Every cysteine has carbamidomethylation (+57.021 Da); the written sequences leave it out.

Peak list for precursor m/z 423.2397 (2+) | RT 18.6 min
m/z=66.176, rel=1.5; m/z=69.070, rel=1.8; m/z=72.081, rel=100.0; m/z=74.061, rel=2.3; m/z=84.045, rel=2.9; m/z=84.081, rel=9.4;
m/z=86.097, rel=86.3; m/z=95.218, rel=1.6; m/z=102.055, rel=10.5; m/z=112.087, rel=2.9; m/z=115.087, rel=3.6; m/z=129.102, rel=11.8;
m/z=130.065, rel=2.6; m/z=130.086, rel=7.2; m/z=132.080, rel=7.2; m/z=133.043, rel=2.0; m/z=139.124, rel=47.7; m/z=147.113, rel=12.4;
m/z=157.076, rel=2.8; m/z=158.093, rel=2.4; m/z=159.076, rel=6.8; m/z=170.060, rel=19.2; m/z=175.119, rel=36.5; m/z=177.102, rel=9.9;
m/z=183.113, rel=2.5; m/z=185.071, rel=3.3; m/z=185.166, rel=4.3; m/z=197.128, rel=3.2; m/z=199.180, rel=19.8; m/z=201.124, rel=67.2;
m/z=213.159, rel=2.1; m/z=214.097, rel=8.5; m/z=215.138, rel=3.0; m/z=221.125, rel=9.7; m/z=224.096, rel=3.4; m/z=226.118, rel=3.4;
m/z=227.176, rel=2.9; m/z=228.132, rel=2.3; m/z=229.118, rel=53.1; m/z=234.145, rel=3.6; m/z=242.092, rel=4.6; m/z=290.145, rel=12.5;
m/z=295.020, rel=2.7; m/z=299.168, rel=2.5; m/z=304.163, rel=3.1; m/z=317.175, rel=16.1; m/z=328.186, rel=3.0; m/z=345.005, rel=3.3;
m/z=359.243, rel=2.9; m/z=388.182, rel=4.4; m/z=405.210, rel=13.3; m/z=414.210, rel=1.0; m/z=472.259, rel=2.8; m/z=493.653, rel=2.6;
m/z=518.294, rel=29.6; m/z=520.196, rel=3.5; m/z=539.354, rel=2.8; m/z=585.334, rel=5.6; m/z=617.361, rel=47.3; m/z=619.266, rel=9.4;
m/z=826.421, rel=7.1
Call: VEVLTER
Certainty: fairly high
Elemental formula: C36H64N10O13
Monoisotopic mass: 844.4654 Da
Error: -0.7 ppm
Share of listed intensity explained: 62%
Bond coverage: 5 of 6
Source protein: Lysyl oxidase homolog 2 (Loxl2, P58022)
Order not fixed by the main ion series: V1-E2
Ion assignments:
m/z 175.119: y1
m/z 304.163: y2
m/z 405.210: y3
m/z 518.294: y4
m/z 617.361: y5
m/z 229.118: b2
m/z 328.186: b3
m/z 158.093: y1-NH3
m/z 388.182: y3-NH3
m/z 201.124: a2
m/z 185.166: internal-VL-CO
m/z 197.128: internal-LT-H2O
m/z 213.159: internal-VL
m/z 215.138: internal-LT
m/z 72.081: immonium V
m/z 74.061: immonium T
m/z 84.045: immonium E-H2O
m/z 86.097: immonium L/I
m/z 102.055: immonium E
m/z 112.087: immonium R-NH3

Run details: The sample was taken from Mus musculus. Sample conditions: strain: C57BL/6; material: knee joint cartilage; health: osteoarthritis (anterior cruciate ligament transection). Proteolysis was carried out with trypsin. Mass spectrometer: Q Exactive HF.